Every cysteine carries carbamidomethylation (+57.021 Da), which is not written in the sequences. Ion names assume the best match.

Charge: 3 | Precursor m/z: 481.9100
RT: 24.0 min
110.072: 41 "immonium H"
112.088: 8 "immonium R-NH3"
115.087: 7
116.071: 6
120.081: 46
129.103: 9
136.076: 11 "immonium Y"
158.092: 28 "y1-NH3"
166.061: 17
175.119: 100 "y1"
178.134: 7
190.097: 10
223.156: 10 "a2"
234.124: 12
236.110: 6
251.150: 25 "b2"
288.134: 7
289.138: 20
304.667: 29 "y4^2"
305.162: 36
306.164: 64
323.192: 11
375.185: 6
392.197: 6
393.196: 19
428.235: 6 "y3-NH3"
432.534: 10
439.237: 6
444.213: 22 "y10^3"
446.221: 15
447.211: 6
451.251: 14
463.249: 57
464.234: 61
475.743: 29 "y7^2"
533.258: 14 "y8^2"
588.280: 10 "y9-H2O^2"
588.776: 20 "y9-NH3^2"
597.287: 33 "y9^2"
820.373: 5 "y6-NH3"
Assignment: LHQDINDYNRR
Confidence: 99%
Modifications: none; Molecular formula: C60H94N22O20; Mass error: +4.6 ppm; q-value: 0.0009; Species: Homo sapiens; Precursor neutral mass: 1442.708 Da

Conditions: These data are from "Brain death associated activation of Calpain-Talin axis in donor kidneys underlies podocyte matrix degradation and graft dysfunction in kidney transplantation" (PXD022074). Derived from Homo sapiens. Biopsies homogenised in RIPA with inhibitors; pools of five per outcome separated by SDS-PAGE, lanes cut into horizontal slices, in-gel reduction, alkylation and trypsin digestion; nano-UHPLC-MS/MS on Q Exactive HF, label-free. Sample details: run type: fraction series; material: kidney cortex biopsy, pooled; fraction: gel slice 20. Peptides were produced with trypsin as the protease. Acquisition was done on Q Exactive HF.